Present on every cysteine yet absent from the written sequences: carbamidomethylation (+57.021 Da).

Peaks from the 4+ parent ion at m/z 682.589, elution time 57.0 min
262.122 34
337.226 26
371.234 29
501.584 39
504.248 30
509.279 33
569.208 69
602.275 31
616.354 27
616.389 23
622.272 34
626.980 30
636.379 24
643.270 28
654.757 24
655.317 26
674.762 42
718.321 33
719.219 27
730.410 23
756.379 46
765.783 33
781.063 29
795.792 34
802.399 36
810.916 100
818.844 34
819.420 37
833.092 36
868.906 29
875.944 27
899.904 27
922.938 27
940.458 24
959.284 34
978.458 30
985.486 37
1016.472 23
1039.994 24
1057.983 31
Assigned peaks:
730.410	y6+
810.916	y14++
626.980	y16+++ +EE
978.458	b8+
802.399	y14-NH3++
718.321	b12-H2O++
Rank 1: MKELLSM(+15.99)EEMNTKDTSLDQLLNK (30%) / M(+15.99)KELLSMEEMNTKDTSLDQLLNK (25%)

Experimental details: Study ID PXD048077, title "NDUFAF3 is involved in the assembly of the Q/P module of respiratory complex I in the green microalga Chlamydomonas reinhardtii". The biological material was derived from Chlamydomonas reinhardtii. Experimental condition: material: purified mitochondria; extract: immunoprecipitation eluate. Enzyme: trypsin. Data acquired on Q Exactive.